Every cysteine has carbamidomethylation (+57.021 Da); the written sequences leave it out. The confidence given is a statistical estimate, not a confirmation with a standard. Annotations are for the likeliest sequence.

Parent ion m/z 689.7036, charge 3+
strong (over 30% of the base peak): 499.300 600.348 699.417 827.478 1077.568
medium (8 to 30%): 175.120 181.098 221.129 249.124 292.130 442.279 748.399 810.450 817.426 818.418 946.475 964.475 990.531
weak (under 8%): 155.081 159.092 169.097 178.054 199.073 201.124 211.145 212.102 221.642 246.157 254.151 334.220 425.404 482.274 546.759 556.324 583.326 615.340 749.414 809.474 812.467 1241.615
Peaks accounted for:
600.35 → y6
699.42 → y7
499.30 → y5
827.48 → y8
1077.57 → b10
964.48 → b9
292.13 → int YQ
990.53 → y9
442.28 → y4
810.45 → y8-NH3
817.43 → b8-H2O
946.48 → b9-H2O
748.40 → b7
175.12 → y1
482.27 → y5-NH3
583.33 → b6-H2O
809.47 → y8-H2O
221.64 → y4 2+
254.15 → int PGV
201.12 → int SL
246.16 → y2
155.08 → int PG
Candidate: FPGVSLFSEIYQVTGPVAR
Certainty: high
Competing matches: none
Theoretical neutral mass: 2066.0837 Da; Mass error: +2.6 ppm; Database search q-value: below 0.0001; Source protein: Dienelactone hydrolase domain-containing protein (FUG_LOCUS258083, A0A2H3H9N0); Protein's organism: Gibberella zeae; Observed mass: 2066.089 Da

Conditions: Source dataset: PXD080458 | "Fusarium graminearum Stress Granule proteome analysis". Organism: Fusarium graminearum. The sample: extract: stress granule-enriched fraction. Digestion: trypsin. The peptides were measured on Q Exactive.